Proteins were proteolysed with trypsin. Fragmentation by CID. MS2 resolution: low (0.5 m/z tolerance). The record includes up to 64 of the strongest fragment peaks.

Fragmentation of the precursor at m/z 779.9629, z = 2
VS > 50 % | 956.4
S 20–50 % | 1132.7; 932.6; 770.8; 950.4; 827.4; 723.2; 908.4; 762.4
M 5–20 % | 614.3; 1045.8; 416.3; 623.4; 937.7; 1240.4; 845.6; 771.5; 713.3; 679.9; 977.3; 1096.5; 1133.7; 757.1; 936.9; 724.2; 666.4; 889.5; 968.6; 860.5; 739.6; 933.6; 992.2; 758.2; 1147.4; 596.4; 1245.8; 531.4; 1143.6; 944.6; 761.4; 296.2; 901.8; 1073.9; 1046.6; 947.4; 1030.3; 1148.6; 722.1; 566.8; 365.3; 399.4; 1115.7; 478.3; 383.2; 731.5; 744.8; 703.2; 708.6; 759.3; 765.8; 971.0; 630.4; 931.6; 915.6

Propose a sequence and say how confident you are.
ISLISISNTVDKIR [0.99]

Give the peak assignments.
b3-H2O 296.2, y3 416.3, y4 531.4, y10 2+ 566.8, y11 2+ 623.4, y5 630.4, y12 2+ 679.9, y6 731.5, precursor-H2O 2+ 770.8, y7 845.6, y8-NH3 915.6, y8 932.6, y8 M+1 933.6, y9 1045.8, y9 M+1 1046.6, y10 1132.7, y10 M+1 1133.7, b11 1143.6, y11 1245.8

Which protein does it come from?
Proline dipeptidase (NWMN_1434, A0A0H3KCW8), residues 111 to 124.